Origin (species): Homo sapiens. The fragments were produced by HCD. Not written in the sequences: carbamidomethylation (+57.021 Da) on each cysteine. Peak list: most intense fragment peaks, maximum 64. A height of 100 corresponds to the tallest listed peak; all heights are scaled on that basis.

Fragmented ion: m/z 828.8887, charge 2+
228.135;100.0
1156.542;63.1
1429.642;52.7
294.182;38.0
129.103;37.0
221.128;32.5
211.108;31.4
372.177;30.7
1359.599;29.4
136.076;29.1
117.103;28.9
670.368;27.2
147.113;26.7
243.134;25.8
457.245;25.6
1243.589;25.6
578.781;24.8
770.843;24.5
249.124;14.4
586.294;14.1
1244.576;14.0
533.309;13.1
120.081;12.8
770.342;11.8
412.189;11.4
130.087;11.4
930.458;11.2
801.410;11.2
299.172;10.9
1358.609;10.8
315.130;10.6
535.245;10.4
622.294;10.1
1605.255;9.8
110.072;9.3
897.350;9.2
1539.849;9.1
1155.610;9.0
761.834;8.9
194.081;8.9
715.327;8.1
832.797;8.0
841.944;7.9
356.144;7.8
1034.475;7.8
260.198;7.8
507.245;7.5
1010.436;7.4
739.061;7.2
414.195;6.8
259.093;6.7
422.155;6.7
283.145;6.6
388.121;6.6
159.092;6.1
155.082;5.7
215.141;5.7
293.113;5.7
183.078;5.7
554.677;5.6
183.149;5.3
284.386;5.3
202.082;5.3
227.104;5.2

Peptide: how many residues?
Length: 14 residues.

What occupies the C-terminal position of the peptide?
It is lysine (K).

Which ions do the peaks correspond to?
147.113: y1 +K
260.198: y2 +I
533.309: y4 +SW
670.368: y5 +H
801.410: y6 +M
930.458: y7 +E
1156.542: y9 +PE
578.781: y9 2+
1243.589: y10 +S
622.294: y10 2+
1358.609: y11 +D
1429.642: y12 +A
715.327: y12 2+
228.135: b2 +VQ
299.172: b3 +A
414.195: b4 +D
129.103: y1-H2O
130.087: y1-NH3
770.843: y13-NH3 2+
211.108: b2-NH3
227.104: int PE
259.093: int EE
315.130: int QAD
356.144: int PEE
110.072: imm(H)
159.092: imm(W)

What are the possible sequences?
VQADSPEEMHSWIK
Confidence: 0.99

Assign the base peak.
The ion observed at m/z 228.135 is b2. It represents the first 2 residues (VQ), charge 1+.

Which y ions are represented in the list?
y1, y2, y4, y5, y6, y7, y9, y10, y11 and y12.

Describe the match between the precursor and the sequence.
The expected m/z is 828.8880, making the error +0.9 ppm.